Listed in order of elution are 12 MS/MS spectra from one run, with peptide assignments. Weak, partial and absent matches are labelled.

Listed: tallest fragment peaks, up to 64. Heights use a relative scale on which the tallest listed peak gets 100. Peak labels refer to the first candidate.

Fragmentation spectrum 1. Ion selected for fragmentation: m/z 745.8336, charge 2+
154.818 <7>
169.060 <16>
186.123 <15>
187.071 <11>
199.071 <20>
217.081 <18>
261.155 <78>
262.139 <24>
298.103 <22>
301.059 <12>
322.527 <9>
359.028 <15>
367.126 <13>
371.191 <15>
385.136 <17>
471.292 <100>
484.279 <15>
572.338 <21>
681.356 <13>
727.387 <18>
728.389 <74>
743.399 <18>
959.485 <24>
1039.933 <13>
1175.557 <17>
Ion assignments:
y2	261.155
y4	471.292
y5	572.338
y7	743.399
y9	959.485
y11	1175.557
b2	187.071
b2-18	169.060
b3-18	298.103
b4-18	385.136
int(ES-18)	199.071
int(ES)	217.081
Hits:
* EGESEDTGNTPIK[Carbamidomethyl]G | more likely than not, 70%
* other | less likely, 30%

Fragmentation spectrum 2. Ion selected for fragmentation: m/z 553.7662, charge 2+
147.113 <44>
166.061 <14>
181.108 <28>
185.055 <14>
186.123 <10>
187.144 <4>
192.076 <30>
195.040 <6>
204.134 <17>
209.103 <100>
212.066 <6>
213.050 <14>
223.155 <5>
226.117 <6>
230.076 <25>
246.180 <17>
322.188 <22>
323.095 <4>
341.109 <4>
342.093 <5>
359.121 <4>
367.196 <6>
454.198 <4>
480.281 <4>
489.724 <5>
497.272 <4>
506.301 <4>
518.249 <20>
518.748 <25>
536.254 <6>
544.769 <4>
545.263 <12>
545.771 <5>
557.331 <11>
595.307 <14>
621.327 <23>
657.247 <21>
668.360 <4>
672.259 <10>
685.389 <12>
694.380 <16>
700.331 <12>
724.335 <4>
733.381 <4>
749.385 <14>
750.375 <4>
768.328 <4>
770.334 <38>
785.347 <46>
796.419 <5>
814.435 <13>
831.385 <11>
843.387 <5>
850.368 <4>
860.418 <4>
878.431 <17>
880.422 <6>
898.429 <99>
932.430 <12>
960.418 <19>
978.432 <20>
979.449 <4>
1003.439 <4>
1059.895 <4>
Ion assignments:
y1	147.113
y5	672.259
y6	785.347
y7	898.429
y8(2+)	518.249
b2	209.103
b3	322.188
b6	700.331
b7	831.385
b8	960.418
y6-17	768.328
y7-18	880.422
a2	181.108
a8	932.430
p-18(2+)	544.769
y8(2+) isotope	518.748
Hits:
* AHILNEMEK plus a sodium ion in place of a proton (+21.982 Da), site not determined | highly likely, 90%

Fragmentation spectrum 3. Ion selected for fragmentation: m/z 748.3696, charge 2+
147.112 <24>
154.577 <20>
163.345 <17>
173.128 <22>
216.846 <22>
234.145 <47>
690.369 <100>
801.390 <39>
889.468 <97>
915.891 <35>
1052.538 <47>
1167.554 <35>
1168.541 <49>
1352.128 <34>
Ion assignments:
y1	147.112
y2	234.145
y6	690.369
y8	889.468
y9	1052.538
y10	1167.554
y7-17	801.390
a2	173.128
Hits:
* ISQDYAQN[Deamidated]EIVSK | highly likely, 90%
Modifications: deamidation on N8
Cleavages seen: 6 of 12

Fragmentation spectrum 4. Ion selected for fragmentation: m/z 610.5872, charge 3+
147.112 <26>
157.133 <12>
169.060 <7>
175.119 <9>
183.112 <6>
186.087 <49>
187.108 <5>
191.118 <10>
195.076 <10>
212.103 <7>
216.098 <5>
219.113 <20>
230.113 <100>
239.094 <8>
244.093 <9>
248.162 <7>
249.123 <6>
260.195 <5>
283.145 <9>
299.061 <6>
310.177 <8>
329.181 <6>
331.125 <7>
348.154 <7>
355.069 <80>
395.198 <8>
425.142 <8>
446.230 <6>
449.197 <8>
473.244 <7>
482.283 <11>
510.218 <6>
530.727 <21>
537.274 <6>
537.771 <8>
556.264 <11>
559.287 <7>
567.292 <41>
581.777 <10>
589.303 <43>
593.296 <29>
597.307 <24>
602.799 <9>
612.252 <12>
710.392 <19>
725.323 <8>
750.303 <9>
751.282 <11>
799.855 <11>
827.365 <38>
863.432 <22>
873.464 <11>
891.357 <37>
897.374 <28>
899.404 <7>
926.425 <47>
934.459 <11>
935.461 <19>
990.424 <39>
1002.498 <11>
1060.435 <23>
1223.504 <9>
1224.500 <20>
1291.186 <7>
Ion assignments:
y1	147.112
y2	310.177
y3	473.244
y5	725.323
y7	897.374
y7(2+)	449.197
y8	1060.435
y8(2+)	530.727
y9	1223.504
y9(2+)	612.252
y11(2+)	750.303
b3	216.098
b13-18(2+)	751.282
y9 isotope	1224.500
Hits:
* AGSNEFYYGDHDYYK selected as M+1 | almost certain, 98%
Modifications: none
Cleavages seen: 9 of 14

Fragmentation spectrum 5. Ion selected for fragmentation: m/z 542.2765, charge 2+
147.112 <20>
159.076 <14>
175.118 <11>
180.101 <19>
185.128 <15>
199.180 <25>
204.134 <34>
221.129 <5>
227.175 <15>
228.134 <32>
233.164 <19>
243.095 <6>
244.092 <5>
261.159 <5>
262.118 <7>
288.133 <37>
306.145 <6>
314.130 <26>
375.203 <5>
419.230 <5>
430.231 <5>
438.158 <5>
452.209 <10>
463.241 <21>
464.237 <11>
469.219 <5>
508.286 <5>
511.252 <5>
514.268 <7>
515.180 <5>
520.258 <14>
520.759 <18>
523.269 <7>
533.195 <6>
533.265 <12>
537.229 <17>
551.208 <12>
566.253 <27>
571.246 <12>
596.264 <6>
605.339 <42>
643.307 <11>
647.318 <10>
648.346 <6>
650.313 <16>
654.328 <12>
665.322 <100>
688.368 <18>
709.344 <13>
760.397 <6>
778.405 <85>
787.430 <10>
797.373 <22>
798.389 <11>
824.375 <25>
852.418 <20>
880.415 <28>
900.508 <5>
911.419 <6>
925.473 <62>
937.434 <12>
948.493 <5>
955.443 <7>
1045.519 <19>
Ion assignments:
y1	147.112
y2	204.134
y4	452.209
y5	566.253
y6	665.322
y7	778.405
y8	925.473
y8(2+)	463.241
b2	159.076
b3	306.145
b4	419.230
b8	880.415
b9	937.434
y7-18	760.397
b3-18	288.133
a8	852.418
p-18(2+)	533.265
int(FL-28)	233.164
int(FL)	261.159
Hits:
* GTFLVNPEGK, carrying a sodium ion in place of a proton (+21.982 Da) at an undetermined site | highly likely, 90%

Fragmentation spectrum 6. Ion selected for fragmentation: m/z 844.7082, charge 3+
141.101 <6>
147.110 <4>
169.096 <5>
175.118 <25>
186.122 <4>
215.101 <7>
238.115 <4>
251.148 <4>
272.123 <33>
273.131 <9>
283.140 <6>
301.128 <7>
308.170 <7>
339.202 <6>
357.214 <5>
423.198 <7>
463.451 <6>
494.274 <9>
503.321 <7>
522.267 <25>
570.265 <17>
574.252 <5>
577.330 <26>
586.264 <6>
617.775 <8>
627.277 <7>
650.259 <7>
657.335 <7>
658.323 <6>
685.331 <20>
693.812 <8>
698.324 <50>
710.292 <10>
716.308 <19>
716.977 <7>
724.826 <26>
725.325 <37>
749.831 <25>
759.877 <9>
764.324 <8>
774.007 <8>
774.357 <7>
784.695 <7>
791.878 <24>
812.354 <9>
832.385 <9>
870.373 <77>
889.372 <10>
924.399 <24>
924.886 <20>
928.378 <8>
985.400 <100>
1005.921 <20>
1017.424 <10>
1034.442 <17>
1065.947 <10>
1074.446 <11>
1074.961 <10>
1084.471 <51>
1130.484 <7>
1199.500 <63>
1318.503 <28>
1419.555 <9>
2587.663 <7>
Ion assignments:
y1	175.118
y4	570.265
y5	698.324
y7	870.373
y8	985.400
y9	1084.471
y10	1199.500
y12(2+)	749.831
y15(2+)	924.399
y16(2+)	1005.921
y17(2+)	1074.446
b2	215.101
b3	272.123
b5	522.267
b6	685.331
b7	832.385
b9	1034.442
b12(2+)	724.826
b13(2+)	774.357
y17-17(2+)	1065.947
b10-18	1130.484
b12-17(2+)	716.308
a6	657.335
int(LH)	251.148
int(HY-28)	273.131
int(HY)	301.128
int(GLH)	308.170
int(DGLH)	423.198
b12(2+) isotope	725.325
Hits:
* VDGLHYFSDNK[Carbamidomethyl]DVDGDQTYMR | more likely than not, 75%
* other | less likely, 25%

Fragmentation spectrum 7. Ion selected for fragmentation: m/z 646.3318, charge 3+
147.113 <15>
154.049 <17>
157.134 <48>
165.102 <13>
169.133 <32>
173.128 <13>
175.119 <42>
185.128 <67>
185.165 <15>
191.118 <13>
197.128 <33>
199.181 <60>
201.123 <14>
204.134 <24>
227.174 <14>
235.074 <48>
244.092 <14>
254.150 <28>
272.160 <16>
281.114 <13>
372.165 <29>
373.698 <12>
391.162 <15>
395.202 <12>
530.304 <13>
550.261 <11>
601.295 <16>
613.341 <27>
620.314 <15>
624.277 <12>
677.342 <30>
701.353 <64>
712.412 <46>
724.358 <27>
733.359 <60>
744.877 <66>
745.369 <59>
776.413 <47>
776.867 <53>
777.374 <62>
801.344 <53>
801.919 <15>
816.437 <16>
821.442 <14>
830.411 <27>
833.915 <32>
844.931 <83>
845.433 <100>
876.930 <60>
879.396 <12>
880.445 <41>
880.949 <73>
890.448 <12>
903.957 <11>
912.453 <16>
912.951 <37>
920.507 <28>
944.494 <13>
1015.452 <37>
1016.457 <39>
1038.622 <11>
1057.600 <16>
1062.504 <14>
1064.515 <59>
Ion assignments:
y1	175.119
y4	530.304
y5	677.342
y6	776.413
y10(2+)	620.314
y12(2+)	733.359
y13(2+)	776.867
y15(2+)	876.930
y16(2+)	912.453
b2	185.128
b3	272.160
b10	1062.504
y5-64	613.341
y6-64	712.412
y12-64(2+)	701.353
y12-18(2+)	724.358
y13-64(2+)	744.877
y15-64(2+)	844.931
y16-64(2+)	880.445
b3-18	254.150
a2	157.134
y13(2+) isotope	777.374
y15-64(2+) isotope	845.433
y16-64(2+) isotope	880.949
Hits:
* IASLSPEDQVVVM[Oxidation]QNLR and a sodium ion in place of a proton (+21.982 Da), position not fixed by the fragments | highly likely, 90%

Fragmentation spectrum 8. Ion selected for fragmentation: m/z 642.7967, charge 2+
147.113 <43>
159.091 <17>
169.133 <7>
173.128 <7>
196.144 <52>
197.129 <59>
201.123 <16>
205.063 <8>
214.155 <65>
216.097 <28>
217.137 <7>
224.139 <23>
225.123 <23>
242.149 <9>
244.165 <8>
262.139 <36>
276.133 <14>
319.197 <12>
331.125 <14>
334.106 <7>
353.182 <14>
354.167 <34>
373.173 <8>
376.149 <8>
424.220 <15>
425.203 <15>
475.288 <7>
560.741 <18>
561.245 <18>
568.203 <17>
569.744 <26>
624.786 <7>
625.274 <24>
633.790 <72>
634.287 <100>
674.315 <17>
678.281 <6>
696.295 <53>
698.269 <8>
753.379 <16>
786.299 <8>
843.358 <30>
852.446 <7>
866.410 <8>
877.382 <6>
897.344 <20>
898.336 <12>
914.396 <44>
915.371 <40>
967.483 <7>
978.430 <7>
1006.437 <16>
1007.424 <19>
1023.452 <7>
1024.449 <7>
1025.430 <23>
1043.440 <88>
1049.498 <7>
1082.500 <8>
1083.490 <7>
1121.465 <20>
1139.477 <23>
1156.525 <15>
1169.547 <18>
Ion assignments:
y1	147.113
y2	262.139
y5	696.295
y6	843.358
y7	914.396
y8	1043.440
y9	1156.525
b2	242.149
b8	1023.452
y5-18	678.281
y8-18	1025.430
b2-18	224.139
b2-17	225.123
b3-18	353.182
b3-17	354.167
b4-18	424.220
b4-17	425.203
a2	214.155
p-18(2+)	633.790
p-17(2+)	634.287
imm W	159.091
b8 isotope	1024.449
Hits:
* QIEAFPWEDK with a sodium ion in place of a proton (+21.982 Da) (unlocalised) | highly likely, 90%

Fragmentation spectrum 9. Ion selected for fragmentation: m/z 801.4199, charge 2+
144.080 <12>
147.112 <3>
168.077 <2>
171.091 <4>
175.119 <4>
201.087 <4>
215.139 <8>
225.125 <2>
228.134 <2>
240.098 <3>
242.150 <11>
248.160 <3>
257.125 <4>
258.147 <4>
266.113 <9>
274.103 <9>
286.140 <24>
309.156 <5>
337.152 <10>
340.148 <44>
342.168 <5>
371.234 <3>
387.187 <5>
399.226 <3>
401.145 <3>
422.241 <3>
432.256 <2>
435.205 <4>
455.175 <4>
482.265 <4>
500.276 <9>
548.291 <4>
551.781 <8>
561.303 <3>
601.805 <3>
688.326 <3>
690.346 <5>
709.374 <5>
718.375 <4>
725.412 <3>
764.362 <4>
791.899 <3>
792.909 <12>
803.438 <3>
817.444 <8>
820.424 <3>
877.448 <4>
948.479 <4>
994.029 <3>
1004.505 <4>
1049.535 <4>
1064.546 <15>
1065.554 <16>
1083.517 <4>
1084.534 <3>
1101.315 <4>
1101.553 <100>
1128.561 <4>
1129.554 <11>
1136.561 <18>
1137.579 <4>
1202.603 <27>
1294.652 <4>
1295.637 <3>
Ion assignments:
y1	175.119
y4	432.256
y5	561.303
y6	690.346
y7	803.438
y9	1004.505
y10	1101.553
y11	1202.603
y11(2+)	601.805
b3	286.140
b4	399.226
b5	500.276
y10-17	1084.534
b5-18	482.265
a3	258.147
p-18(2+)	791.899
int(ESVA)	387.187
Hits:
* GDLLTPSNLEESVAR selected as M+1 | highly likely, 90%
Modifications: none
Cleavages seen: 9 of 14

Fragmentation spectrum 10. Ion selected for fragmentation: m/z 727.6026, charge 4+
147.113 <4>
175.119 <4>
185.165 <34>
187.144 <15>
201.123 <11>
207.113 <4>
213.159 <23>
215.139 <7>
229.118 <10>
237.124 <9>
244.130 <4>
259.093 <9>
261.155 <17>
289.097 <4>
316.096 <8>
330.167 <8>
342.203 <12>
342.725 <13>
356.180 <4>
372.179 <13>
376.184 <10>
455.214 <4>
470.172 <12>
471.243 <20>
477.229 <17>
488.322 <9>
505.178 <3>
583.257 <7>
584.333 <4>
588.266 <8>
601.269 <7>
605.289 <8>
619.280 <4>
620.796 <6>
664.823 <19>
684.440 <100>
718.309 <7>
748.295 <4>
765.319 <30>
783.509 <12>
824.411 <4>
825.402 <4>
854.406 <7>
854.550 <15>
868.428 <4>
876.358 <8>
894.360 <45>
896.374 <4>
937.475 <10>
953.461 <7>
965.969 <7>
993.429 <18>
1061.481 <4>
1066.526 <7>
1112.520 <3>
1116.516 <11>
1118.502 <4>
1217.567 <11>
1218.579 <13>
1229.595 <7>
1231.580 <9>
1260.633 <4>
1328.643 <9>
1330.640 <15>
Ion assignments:
y1	147.113
y2	261.155
y3	376.184
y4	477.229
y5	605.289
y6	765.319
y7	894.360
y8	993.429
y22(2+)	1218.579
b2	213.159
b3	342.203
b4	471.243
b5	584.333
y2-17	244.130
y5-17	588.266
y6-17	748.295
y7-18	876.358
a2	185.165
int(IEE)	372.179
Hits:
* VIEELTYEGYGPHGVGVIVEC[Carbamidomethyl]QTDNK selected as M+1 | more likely than not, 75%
* VIEEITYEGYGPHGVGVIVEC[Carbamidomethyl]QTDNK selected as M+1 | less likely, 15%

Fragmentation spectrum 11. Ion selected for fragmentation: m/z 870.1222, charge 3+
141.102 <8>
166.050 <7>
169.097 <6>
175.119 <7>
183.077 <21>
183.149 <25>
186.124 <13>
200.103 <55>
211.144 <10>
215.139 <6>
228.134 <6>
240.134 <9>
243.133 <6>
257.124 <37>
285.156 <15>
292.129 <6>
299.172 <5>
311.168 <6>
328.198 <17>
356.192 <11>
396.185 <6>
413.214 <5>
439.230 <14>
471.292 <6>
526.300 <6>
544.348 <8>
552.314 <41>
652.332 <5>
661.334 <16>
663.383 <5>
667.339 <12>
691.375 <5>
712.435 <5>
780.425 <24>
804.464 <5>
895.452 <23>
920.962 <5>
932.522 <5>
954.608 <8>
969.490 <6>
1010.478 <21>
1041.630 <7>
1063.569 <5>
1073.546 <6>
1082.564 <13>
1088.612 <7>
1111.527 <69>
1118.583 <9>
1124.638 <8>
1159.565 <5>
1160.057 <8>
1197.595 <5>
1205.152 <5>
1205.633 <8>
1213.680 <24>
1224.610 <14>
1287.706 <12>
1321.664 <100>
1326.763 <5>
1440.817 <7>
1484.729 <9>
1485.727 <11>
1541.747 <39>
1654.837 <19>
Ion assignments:
y1	175.119
y3	439.230
y4	552.314
y5	667.339
y6	780.425
y7	895.452
y8	1010.478
y9	1111.527
y10	1224.610
y11	1321.664
y11(2+)	661.334
y12	1484.729
y13	1541.747
y14	1654.837
b2	200.103
b3	257.124
b4	356.192
b11	1124.638
b12	1287.706
y11-18(2+)	652.332
y19-17(2+)	1118.583
b2-17	183.077
a4	328.198
int(PI-28)	183.149
int(PI)	211.144
int(LT)	215.139
int(VQ)	228.134
int(QGV)	285.156
int(QGVQ)	413.214
int(LTAK[Carbamidomethyl])	471.292
y12 isotope	1485.727
Hits:
* AQGVQLTAK[Carbamidomethyl]LGYPITDDLDIYTR | more likely than not, 65%
* other | less likely, 35%

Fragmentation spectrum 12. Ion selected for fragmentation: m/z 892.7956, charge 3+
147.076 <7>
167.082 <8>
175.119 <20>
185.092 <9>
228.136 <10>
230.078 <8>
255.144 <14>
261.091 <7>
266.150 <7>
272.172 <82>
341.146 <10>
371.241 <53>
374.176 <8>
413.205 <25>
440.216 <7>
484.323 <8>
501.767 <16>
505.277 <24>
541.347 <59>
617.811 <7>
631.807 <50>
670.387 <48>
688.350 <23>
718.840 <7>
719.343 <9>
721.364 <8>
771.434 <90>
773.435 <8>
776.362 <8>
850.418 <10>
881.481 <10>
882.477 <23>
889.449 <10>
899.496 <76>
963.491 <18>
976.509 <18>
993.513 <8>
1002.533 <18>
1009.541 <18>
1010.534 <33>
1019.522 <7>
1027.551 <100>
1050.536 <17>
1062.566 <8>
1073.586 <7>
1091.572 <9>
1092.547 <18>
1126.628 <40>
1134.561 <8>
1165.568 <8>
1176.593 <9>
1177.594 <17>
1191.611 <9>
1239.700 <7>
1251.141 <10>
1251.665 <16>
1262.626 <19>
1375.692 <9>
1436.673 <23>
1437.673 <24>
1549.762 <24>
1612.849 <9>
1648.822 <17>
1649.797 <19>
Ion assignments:
y1	175.119
y2	272.172
y3	371.241
y4	484.323
y5	541.347
y6	670.387
y7	771.434
y8	899.496
y9	1027.551
y10	1126.628
y11	1239.700
b11	1176.593
b13	1436.673
b13(2+)	718.840
b14	1549.762
b15	1648.822
b23(2+)	1251.141
y2-17	255.144
y8-18	881.481
y8-17	882.477
y9-18	1009.541
y9-17	1010.534
y9-18(2+)	505.277
b4-18	341.146
b5-18	440.216
a2	147.076
int(SP-18)	167.082
int(SP)	185.092
int(VQ)	228.136
int(ME)	261.091
int(LME)	374.176
int(PSVE)	413.205
b13(2+) isotope	719.343
b11 isotope	1177.594
b13 isotope	1437.673
Hits:
* SSPSVEPEHLLMELVQQTEGIVPR selected as M+1 | almost certain, 99%
Modifications: none
Cleavages seen: 12 of 23

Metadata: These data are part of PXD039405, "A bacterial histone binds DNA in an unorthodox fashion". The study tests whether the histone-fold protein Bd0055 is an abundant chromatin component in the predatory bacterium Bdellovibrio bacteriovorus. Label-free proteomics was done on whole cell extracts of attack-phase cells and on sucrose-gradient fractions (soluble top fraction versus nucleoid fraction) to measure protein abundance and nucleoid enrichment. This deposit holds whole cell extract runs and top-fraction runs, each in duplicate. Sample details: organism: Bdellovibrio bacteriovorus; material: cells; extract: whole cell extract; method: Q Exactive, HCD, 120 min gradient. Protease: trypsin. Method used for fragmentation: HCD.